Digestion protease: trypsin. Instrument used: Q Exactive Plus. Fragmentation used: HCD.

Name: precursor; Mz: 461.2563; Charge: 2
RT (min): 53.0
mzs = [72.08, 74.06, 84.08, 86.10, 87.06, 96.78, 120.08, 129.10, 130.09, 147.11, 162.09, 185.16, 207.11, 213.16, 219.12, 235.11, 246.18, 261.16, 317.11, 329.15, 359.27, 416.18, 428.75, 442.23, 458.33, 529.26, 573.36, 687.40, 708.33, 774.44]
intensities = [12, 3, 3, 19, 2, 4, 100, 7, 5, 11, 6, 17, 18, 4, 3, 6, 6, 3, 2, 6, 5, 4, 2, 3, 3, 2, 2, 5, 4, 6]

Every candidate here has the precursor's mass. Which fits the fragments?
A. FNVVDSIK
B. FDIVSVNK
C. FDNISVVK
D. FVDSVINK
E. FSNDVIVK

E

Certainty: confident
Assignments: imm V 72.08, imm K-NH3 84.08, imm L/I 86.10, imm N 87.06, imm F 120.08, y1-H2O 129.10, y1-NH3 130.09, y1 147.11, int VI-CO 185.16, a2 207.11, int VI 213.16, b2 235.11, y2 246.18, int SND 317.11, int NDV 329.15, y3 359.27, int SNDV 416.18, int NDVI 442.23, y4 458.33, y5 573.36, y6 687.40, y7 774.44